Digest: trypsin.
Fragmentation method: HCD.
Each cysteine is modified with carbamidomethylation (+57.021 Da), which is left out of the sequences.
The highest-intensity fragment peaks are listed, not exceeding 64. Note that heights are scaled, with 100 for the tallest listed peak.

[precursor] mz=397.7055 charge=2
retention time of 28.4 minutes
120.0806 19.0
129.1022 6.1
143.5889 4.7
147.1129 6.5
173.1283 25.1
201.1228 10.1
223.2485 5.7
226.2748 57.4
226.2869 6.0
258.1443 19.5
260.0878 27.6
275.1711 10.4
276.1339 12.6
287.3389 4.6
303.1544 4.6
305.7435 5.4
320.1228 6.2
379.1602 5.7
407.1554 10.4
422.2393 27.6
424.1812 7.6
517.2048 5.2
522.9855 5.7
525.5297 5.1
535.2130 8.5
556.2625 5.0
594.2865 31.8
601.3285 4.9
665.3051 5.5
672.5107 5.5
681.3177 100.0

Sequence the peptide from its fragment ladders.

In neutral form, the 2+ precursor at m/z 397.7055 has a mass of 793.396 Da.

y ladder, read from the C-terminal end, beginning with water plus a proton (19.018):
y1 147.1129: +128.0951 = K
y2 275.1711: +128.0582 = Q
y3 422.2393: +147.0682 = F
y5 594.2865: +172.0472 = a mass that would fit D + G
y6 681.3177: +87.0312 = S
Intact peptide (MH+) less the final y ion: 113.09 = L/I

Start at 1.007 (a proton) and follow the b series from the N-terminus:
b2 201.1228: +200.1155 = a mass that would fit L/I + S, or T + V
b3 258.1443: +57.0215 = G

b 258.1443 plus y 422.2393 differs from the neutral mass plus two protons by 115.03 = D

It matches ISGDFQK, which is 793.397 Da by calculation. Telling L from I takes more than these masses.

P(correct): 99%
Assignments:
120.0806	Imm-F
129.1022	y1-H2O
147.1129	y1
173.1283	a2
201.1228	b2
258.1443	b3
260.0878	internal SGD
275.1711	y2
276.1339	internal FQ
320.1228	internal GDF
407.1554	internal SGDF
422.2393	y3
594.2865	y5
681.3177	y6